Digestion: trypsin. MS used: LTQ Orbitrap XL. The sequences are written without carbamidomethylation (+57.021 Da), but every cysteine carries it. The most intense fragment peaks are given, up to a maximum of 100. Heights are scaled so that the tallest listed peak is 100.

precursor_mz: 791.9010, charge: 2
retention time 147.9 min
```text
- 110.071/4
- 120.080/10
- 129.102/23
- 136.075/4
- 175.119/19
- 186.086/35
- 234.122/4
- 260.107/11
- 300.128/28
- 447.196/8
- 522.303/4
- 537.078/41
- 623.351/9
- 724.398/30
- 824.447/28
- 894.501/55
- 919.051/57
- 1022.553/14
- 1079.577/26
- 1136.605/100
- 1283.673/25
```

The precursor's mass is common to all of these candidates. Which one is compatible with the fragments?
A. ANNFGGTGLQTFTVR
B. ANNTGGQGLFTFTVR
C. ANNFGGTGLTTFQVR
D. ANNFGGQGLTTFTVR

Answer D: ANNFGGQGLTTFTVR. In terms of matched b and y ions, the counts are 10 for A, 6 for B, 8 for C and 12 for D.

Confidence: 99%
Annotated peaks: 1136.605: y11 | 894.501: y8 | 186.086: b2 | 724.398: y6 | 300.128: b3 | 1079.577: y10 | 1283.673: y12 | 175.119: y1 | 1022.553: y9 | 120.080: imm F | 623.351: y5 | 447.196: b4 | 522.303: y4